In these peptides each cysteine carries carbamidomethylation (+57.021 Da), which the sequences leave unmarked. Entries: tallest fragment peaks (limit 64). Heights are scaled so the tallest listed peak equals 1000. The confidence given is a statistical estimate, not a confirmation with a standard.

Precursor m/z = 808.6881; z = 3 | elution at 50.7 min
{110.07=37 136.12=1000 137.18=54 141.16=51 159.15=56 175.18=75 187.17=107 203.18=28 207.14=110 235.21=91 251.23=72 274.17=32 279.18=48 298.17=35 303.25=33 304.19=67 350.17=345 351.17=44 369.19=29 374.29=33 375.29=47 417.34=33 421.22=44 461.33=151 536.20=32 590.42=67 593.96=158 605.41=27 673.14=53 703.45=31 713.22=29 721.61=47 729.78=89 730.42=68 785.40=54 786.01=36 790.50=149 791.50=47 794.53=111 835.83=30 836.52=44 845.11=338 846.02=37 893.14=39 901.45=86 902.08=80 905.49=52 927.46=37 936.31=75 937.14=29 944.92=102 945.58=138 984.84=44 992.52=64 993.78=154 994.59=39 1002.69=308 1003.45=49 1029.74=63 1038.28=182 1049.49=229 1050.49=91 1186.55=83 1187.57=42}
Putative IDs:
- ADYADSLTENGTHGSDSLESAQR (prob. 0.99)
PTMs: none
Molecular formula: C97H150N30O43
Calculated mass: 2423.0473 Da
Precursor error: -2.0 ppm
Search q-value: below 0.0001
Neutral mass: 2423.042 Da
Residues whose order the peaks leave open: A1-D2, N10-T12
Fragment matches: 175.18 [y1] | 303.25 [y2] | 374.29 [y3] | 461.33 [y4] | 590.42 [y5] | 703.45 [y6] | 790.50 [y7] | 905.49 [y8] | 992.52 [y9] | 1049.49 [y10] | 1186.55 [y11] | 593.96 [y11++] | 729.78 [y14++] | 794.53 [y15++] | 845.11 [y16++] | 901.45 [y17++] | 944.92 [y18++] | 1002.69 [y19++] | 1038.28 [y20++] | 187.17 [b2] | 350.17 [b3] | 421.22 [b4] | 536.20 [b5] | 993.78 [y19-H2O++] | 159.15 [a2] | 110.07 [imm. H] | 136.12 [imm. Y] | 351.17 [b3 isotope] | 791.50 [y7 isotope] | 1050.49 [y10 isotope] | 1187.57 [y11 isotope]

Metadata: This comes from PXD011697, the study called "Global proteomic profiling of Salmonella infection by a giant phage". The sample: organism: Salmonella enterica serovar Typhimurium; material: cells; medium: M9CA medium with glucose. Digest: trypsin. Acquisition instrument: Orbitrap Fusion Lumos. Fragment m/z values are accurate only to about 0.5.